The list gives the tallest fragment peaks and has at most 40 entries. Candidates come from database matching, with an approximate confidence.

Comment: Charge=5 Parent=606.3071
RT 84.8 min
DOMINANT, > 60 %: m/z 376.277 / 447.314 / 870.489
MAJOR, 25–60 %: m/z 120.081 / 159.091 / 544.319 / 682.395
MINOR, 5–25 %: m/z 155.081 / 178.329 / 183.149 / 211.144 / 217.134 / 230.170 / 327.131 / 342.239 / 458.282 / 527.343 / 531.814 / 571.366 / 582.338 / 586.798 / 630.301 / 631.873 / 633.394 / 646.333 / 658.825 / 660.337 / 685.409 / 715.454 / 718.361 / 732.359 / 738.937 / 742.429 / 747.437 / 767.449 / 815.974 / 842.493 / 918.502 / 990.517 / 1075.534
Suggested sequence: SGPFGQIFRPDNFVFGQSGAGNNWAK(+229.16)
How sure: probable
PTMs: a TMT 6/10/11-plex tag on K26 | Chemical formula: C136[13C]4H200N37[15N]O38 | Monoisotopic mass: 3026.4990 Da | Explained intensity: 48% | Neutral mass: 3026.499 Da | Order not fixed by the main ion series: S1-R9, P10-N12, V14-A20, G21-N22
Ions assigned:
y2	447.314
y1	376.277
immonium F	120.081
immonium W	159.091
b13++	732.359
y3	633.394
b9	990.517
b12++	658.825
int. GP	155.081
cleaved tag	230.170
int. PDN	327.131
y6	918.502
y4	747.437

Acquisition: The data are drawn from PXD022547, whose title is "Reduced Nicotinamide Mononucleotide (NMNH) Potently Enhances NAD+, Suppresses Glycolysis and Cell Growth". Sample: Homo sapiens. Recorded for this sample: material: cultured cells. The protease used was trypsin. Peptides were fragmented with HCD and the spectra were recorded on Orbitrap Fusion Lumos.